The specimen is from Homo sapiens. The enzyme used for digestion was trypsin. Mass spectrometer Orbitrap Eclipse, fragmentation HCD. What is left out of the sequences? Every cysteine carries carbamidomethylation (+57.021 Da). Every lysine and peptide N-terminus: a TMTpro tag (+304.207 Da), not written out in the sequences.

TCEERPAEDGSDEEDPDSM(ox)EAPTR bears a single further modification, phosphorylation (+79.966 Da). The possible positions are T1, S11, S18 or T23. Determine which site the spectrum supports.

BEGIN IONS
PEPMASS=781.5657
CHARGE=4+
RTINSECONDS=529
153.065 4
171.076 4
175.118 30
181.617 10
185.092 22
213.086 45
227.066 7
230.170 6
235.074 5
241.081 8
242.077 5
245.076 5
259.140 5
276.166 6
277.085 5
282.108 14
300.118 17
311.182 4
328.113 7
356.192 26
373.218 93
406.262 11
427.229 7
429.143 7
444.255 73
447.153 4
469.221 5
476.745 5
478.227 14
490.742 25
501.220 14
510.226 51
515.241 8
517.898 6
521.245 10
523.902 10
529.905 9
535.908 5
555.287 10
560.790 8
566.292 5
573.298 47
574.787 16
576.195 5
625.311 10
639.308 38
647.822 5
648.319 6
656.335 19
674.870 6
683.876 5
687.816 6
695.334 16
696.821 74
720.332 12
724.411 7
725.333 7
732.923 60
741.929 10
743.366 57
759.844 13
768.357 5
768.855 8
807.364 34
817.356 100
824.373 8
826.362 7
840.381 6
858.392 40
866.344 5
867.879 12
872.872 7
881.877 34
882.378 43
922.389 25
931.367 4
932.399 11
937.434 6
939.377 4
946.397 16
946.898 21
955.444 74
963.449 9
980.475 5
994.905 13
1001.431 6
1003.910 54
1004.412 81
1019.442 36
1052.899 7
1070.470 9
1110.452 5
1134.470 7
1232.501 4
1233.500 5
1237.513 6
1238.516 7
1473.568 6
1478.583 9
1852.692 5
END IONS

Placement on S11 fits y9++ at 510.226, y7 at 807.364 and y9 at 1019.442; placement on S18 does not. Placement on S11 fits b5++ at 490.742, b8++ at 639.308 and b9++ at 696.821; placement on T1 does not. When tested against y3 at 373.218, y4 at 444.255 and y9++ at 510.226, the placement at S11 holds and the placement at T23 does not. It sits on S11: TCEERPAEDGS(ph)DEEDPDSM(ox)EAPTR.

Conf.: 0.99
Peak annotations:
175.118,y1
185.092,int(DP-CO)
213.086,int(DP)
227.066,int(ED-H2O)
235.074,int(SM(ox))
245.076,int(ED)
259.140,y2-NH3
276.166,y2
277.085,int(M(ox)E)
282.108,int(PDS-H2O)
300.118,int(PDS)
328.113,int(DPD)
356.192,y3-NH3
373.218,y3
406.262,b1
427.229,y4-NH3
444.255,y4
447.153,int(PDSM(ox))
478.227,y9-CH4SO++
490.742,b5++
501.220,y9-H2O++
510.226,y9++
555.287,y5-H2O
566.292,b2
573.298,y5
574.787,b7++
576.195,int(PDSM(ox)E)
639.308,b8++
656.335,y6-CH4SO
687.816,b9-H2O++
695.334,b3
696.821,b9++
720.332,y6
725.333,b10++
743.366,y7-CH4SO
759.844,b11-H3PO4++
807.364,y7
817.356,b12-H3PO4++
824.373,b4
858.392,y8-CH4SO
866.344,b12++
881.877,b13-H3PO4++
882.378,b13-H3PO4++ 13C
922.389,y8
946.397,b14-H3PO4++
946.898,b14-H3PO4++ 13C
955.444,y9-CH4SO
963.449,b5-NH3
980.475,b5
1001.431,y9-H2O
1003.910,b15-H3PO4++
1004.412,b15-H3PO4++ 13C
1019.442,y9
1052.899,b15++
1070.470,y10-CH4SO
1134.470,y10